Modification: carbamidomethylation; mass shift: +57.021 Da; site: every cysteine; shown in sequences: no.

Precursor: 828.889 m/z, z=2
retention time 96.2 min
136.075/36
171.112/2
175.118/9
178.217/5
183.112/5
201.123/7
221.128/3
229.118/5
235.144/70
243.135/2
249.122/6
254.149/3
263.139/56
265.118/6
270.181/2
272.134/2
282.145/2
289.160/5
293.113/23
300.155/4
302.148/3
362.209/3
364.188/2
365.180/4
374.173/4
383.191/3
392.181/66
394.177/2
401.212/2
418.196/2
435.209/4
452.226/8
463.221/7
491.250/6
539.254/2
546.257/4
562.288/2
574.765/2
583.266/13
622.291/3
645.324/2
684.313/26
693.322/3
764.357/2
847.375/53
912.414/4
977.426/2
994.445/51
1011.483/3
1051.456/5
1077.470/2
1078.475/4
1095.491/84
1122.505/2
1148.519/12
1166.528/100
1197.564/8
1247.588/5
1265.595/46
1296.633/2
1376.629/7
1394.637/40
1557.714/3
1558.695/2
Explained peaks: {"136.075": "immonium Y", "171.112": "int VA", "175.118": "y1", "201.123": "int EV-CO", "229.118": "int EV", "235.144": "a2", "263.139": "b2", "265.118": "int YT", "272.134": "y2-NH3", "282.145": "int EVA-H2O", "289.160": "y2", "293.113": "int YE", "300.155": "int EVA", "364.188": "a3", "374.173": "b3-H2O", "392.181": "b3", "452.226": "y3", "463.221": "int YEVA", "491.250": "b4", "562.288": "b5", "574.765": "y9-H2O^2+", "583.266": "y4", "645.324": "b6-H2O", "684.313": "y5", "847.375": "y6", "977.426": "y7-NH3", "994.445": "y7", "1078.475": "y8-NH3", "1095.491": "y8", "1148.519": "y9-H2O", "1166.528": "y9", "1247.588": "y10-H2O", "1265.595": "y10", "1376.629": "y11-H2O", "1394.637": "y11", "1557.714": "y12"}
Top candidate: VYEVATFYTMYNR
Conf.: secure
Formula: C77H109N17O22S | Backbone bonds with an ion: 12 of 12 | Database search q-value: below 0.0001 | Source protein: NADH dehydrogenase [ubiquinone] flavoprotein 2, mitochondrial (NDUFV2, P19404) | Location: 112-124 | Species: Homo sapiens | Order not fixed by the main ion series: none
Likely co-fragmented peptide: TFLVWVNEEDHLR/2 at m/z 829.42, with b2 249.122, b3 362.209, y7 912.414, y8 1011.483, y9 1197.564, y10 1296.633

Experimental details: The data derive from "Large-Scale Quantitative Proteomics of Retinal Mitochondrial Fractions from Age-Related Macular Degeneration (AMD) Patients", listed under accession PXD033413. This one is from Homo sapiens. The sample: material: retinal pigment epithelium, organelle-enriched fraction; clinical group: early AMD (Minnesota Grading System stage 2). The protease here was trypsin. Tandem mass spectra were obtained on Orbitrap Fusion Lumos.